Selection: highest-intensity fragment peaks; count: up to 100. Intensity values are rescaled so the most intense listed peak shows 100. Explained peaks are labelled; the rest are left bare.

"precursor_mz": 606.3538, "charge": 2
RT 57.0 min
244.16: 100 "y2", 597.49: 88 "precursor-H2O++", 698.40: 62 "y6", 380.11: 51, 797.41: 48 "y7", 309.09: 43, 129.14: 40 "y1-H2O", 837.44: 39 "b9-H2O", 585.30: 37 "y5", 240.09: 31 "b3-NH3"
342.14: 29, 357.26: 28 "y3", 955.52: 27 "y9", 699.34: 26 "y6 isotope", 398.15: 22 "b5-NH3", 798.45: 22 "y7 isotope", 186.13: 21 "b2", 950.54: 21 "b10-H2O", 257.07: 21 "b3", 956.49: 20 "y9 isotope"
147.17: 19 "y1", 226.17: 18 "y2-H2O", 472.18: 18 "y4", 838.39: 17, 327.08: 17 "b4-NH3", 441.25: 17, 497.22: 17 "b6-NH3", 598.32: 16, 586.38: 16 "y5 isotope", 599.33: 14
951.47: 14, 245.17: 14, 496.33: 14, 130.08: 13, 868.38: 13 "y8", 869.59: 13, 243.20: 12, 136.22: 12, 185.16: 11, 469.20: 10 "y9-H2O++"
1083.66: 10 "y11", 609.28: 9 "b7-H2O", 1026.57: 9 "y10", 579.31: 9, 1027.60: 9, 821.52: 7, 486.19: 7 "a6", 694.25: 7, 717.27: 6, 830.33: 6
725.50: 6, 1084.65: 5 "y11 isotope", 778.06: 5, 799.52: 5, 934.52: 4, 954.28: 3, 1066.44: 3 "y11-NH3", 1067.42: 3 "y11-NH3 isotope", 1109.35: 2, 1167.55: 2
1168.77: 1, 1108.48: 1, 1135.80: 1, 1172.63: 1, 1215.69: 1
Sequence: QGASAVILDLPK 0.99
Mods: none; Elemental formula: C54H94N14O17; Error: +0.7 ppm; Explained intensity: 69%; Observed mass: 1210.693 Da

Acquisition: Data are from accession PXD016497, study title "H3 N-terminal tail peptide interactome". Organism of origin: Xenopus laevis. The sample: material: egg extract; extract: biotinylated H3.3 N-terminal tail peptide pull-down, streptavidin beads. Proteolysis was carried out with trypsin. Spectra from Orbitrap Fusion, fragmentation method HCD. Fragment m/z values are accurate only to about 0.5.